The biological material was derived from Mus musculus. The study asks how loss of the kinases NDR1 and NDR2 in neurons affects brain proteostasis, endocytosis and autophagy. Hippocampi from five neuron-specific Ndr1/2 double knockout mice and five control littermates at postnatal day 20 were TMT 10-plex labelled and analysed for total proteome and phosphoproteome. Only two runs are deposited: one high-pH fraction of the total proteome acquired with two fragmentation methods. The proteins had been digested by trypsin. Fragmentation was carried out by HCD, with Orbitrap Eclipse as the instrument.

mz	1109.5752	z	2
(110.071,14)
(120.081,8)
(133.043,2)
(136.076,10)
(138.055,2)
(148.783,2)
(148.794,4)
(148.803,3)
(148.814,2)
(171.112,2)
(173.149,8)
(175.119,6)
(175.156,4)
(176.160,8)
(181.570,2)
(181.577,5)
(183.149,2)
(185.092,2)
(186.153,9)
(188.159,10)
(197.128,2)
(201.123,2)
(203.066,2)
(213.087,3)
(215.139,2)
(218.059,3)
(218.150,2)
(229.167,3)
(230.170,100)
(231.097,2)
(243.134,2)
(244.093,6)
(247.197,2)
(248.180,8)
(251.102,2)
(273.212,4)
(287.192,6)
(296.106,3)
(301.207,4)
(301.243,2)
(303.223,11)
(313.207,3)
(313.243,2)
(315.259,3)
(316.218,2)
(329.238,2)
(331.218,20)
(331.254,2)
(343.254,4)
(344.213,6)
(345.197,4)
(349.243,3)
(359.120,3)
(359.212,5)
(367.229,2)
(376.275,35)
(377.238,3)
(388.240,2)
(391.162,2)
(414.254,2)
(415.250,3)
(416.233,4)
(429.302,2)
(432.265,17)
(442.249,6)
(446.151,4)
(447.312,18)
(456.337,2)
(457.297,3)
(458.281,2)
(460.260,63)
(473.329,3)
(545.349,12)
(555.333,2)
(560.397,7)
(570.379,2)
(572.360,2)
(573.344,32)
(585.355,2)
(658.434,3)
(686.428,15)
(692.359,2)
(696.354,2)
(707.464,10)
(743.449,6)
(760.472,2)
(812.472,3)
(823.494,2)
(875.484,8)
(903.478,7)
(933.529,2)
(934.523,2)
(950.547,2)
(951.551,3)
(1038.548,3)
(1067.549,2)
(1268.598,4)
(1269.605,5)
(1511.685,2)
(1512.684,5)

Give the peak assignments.
y1+ +K(+229.16) 376.275; y2+ +A 447.312; y3+ +L 560.397; y4+ +F 707.464; y6+ +QD 950.547; b1+ +(+229.16)-T 331.218; b2+ +E 460.260; b3+ +L 573.344; b4+ +L 686.428; b5+ +G 743.449; b6+ +C(+57.02) 903.478; b9+ +YSD 1268.598; b11+ +QD 1511.685; y2-H2O+ 429.302; y6-NH3+ 933.529; b2-H2O+ 442.249; b3-H2O+ 555.333; a1+ 303.223; a2+ 432.265; a3+ 545.349; a4+ 658.434; a6+ 875.484; internal-LG 171.112; internal-SD 203.066; internal-EL-CO 215.139; internal-GC(+57.02) 218.059; internal-EL 243.134; internal-DQ 244.093; internal-YS 251.102; internal-DQD 359.120; internal-QDF 391.162; internal-SDQD 446.151; Imm-F 120.081; Imm-C(cam) 133.043; Imm-Y 136.076; intact tag 230.170; b9+ isotope 1269.605

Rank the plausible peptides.
1. (+229.16)-TELLGC(+57.02)YSDQDFLAK(+229.16), secure, 99%

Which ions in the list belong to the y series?
y1, y2, y3, y4 and y6.